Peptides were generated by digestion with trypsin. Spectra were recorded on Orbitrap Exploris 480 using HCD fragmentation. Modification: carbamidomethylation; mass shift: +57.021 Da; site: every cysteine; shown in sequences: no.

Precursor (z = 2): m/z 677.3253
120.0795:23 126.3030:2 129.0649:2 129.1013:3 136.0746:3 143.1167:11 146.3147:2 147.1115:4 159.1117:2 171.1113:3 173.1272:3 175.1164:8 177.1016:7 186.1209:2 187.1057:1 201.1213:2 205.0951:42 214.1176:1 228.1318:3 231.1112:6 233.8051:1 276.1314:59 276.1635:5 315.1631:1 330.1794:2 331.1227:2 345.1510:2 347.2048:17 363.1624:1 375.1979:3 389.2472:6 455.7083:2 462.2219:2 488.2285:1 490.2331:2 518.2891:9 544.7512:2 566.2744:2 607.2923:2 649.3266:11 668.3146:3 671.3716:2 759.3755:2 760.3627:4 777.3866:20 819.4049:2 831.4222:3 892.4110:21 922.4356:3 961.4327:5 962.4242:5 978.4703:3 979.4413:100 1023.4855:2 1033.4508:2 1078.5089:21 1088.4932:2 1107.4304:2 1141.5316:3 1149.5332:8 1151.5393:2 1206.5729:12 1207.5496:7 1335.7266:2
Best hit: FGAVSDQMEITR [99%]
PTMs: none; Molecular formula: C57H92N16O20S; Precursor error: -2.5 ppm; Backbone bonds with an ion: 11 of 11; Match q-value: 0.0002; Measured neutral mass: 1352.636 Da; Residues the ladder does not order: none
Ion assignments:
y1: 175.1164
y2: 276.1635
y3: 389.2472
y4: 518.2891
y5: 649.3266
y6: 777.3866
y7: 892.4110
y8: 979.4413
y9: 1078.5089
y10: 1149.5332
y11: 1206.5729
b2: 205.0951
b3: 276.1314
b4: 375.1979
y6-H2O: 759.3755
y6-NH3: 760.3627
y8-H2O: 961.4327
y8-NH3: 962.4242
y10-H2O^2: 566.2744
a2: 177.1016
a4: 347.2048
p-H2O^2: 668.3146
int(GA): 129.0649
int(AV-CO): 143.1167
int(VS-CO): 159.1117
int(AV): 171.1113
int(VS): 187.1057
int(GAV): 228.1318
int(GAVS): 315.1631
int(SDQ): 331.1227
imm(F): 120.0795